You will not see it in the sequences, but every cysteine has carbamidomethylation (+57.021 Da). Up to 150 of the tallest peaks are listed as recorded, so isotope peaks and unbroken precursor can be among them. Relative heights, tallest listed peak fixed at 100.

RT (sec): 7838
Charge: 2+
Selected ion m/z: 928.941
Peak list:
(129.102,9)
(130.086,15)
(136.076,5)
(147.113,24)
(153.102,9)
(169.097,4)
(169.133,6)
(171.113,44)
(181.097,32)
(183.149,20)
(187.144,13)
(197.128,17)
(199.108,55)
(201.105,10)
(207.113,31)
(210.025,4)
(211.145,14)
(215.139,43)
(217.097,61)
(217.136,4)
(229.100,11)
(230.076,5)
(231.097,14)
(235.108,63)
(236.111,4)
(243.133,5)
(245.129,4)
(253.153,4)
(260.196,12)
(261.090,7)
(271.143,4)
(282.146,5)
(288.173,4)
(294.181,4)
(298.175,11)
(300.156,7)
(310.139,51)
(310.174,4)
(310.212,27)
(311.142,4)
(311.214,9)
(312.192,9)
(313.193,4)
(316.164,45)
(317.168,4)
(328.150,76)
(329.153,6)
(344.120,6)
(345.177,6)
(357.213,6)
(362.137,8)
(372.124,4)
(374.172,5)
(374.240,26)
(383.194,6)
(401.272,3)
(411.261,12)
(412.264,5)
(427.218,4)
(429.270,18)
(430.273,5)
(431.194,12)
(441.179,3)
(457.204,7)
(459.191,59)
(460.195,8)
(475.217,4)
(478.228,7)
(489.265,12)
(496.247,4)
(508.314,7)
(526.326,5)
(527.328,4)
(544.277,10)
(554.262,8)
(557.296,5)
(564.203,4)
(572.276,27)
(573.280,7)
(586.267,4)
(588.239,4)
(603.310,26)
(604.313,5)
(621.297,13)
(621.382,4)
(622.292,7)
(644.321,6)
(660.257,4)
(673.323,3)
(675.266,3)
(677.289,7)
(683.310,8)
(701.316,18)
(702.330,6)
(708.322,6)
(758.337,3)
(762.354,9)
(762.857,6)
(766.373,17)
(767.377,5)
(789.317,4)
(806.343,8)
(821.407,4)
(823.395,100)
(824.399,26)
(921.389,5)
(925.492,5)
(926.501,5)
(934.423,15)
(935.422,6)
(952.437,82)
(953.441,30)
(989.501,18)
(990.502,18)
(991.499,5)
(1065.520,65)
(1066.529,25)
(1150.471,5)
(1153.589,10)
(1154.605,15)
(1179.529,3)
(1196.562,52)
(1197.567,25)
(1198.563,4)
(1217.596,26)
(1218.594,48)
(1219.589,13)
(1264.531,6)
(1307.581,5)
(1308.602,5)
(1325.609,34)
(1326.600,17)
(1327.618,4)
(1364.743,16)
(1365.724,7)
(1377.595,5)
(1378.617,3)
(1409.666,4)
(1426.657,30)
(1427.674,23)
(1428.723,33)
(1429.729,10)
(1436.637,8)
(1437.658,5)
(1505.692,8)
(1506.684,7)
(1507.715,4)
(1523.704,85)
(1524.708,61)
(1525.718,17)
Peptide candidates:
  FSVPTEMLEGYNDNIK [99%]
Elemental formula: C82H125N19O28S
Explained intensity: 70%
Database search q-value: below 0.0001
Protein match: Uncharacterized protein (LtaPh_2005600, A0A640KEI6)
Protein positions: 171-186
Protein's organism: Leishmania tarentolae
Neutral mass: 1855.867 Da
Residues whose order the peaks leave open: F1-S2
Fragment assignments: 147.11 y1, 260.20 y2, 374.24 y3, 489.27 y4, 603.31 y5, 766.37 y6, 823.40 y7, 952.44 y8, 1065.52 y9, 1196.56 y10, 1325.61 y11, 1426.66 y12, 1523.70 y13, 762.35 y13^2, 235.11 b2, 129.10 y1-H2O, 130.09 y1-NH3, 357.21 y3-NH3, 934.42 y8-H2O, 1179.53 y10-NH3, 1505.69 y13-H2O, 217.10 b2-H2O, 316.16 b3-H2O, 207.11 a2, 169.13 internal VP-CO, 171.11 internal PT-CO, 181.10 internal PT-H2O, 197.13 internal VP, 199.11 internal PT, 215.14 internal LE-CO, 230.08 internal ND, 231.10 internal TE, 243.13 internal LE, 261.09 internal EM, 282.15 internal LEG-H2O, 298.18 internal VPT, 300.16 internal LEG, 310.14 internal PTE-H2O, 328.15 internal PTE, 344.12 internal NDN, 362.14 internal TEM, 374.17 internal EML, 427.22 internal VPTE, 431.19 internal MLEG, 457.20 internal NDNI, 459.19 internal PTEM, 572.28 internal PTEML, 701.32 internal PTEMLE, 136.08 Y immonium, 236.11 b2 isotope, 311.14 internal PTE-H2O isotope, 317.17 b3-H2O isotope, 329.15 internal PTE isotope, 460.20 internal PTEM isotope, 573.28 internal PTEML isotope, 604.31 y5 isotope, 762.86 y13^2 isotope, 767.38 y6 isotope, 824.40 y7 isotope, 935.42 y8-H2O isotope, 953.44 y8 isotope, 1066.53 y9 isotope, 1197.57 y10 isotope, 1198.56 y10 2nd isotope, 1506.68 y13-H2O isotope, 1524.71 y13 isotope, 1525.72 y13 2nd isotope

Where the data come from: Organisms in this study: Leishmania tarentolae and Trypanosoma cruzi cruzi. Proteolysis: trypsin. The measurements were made on Q Exactive.